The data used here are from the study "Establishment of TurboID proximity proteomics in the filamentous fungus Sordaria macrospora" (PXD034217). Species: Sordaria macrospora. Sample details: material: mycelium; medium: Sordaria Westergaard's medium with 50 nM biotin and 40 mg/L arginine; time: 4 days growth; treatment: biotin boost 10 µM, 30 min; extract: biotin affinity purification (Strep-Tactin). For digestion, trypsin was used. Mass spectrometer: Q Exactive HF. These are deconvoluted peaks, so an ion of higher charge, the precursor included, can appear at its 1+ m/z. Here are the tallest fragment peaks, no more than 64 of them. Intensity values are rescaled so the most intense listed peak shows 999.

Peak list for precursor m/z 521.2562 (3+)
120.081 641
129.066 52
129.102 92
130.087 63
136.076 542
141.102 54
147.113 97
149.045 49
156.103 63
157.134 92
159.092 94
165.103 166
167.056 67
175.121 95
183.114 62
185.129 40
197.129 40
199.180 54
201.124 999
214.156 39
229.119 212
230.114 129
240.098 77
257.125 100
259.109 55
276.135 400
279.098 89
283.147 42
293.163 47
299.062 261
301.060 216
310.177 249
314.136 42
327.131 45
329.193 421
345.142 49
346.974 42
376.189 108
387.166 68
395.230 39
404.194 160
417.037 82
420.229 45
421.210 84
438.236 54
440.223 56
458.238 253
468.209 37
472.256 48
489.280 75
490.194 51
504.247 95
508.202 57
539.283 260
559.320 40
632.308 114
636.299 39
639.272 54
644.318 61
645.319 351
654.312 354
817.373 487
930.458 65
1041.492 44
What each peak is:
* 147.113 = y1 +K
* 310.177 = y2 +Y
* 438.236 = y3 +Q
* 539.283 = y4 +T
* 654.312 = y5 +D
* 817.373 = y6 +Y
* 930.458 = y7 +I
* 229.119 = b2 +DI
* 376.189 = b3 +F
* 504.247 = b4 +Q
* 632.308 = b5 +Q
* 129.102 = y1-H2O
* 130.087 = y1-NH3
* 421.210 = y3-NH3
* 636.299 = y5-H2O
* 1041.492 = y8-NH3
* 201.124 = a2
* 230.114 = internal TQ
* 257.125 = internal QQ
* 276.135 = internal FQ
* 279.098 = internal YD
* 327.131 = internal DTQ-H2O
* 345.142 = internal DTQ
* 404.194 = internal FQQ
* 508.202 = internal YDTQ
* 120.081 = Imm-F
* 136.076 = Imm-Y
Best hit: DIFQQIYDTQYK
Confidence: 99%
Alternatives: none close
Molecular formula: C72H104N16O23
Monoisotopic mass: 1560.7460 Da
Source protein: Isocitrate dehydrogenase [NADP] (SMACR_06282, A0A8S8ZWI8)
Residues: 276-287
Species: Sordaria macrospora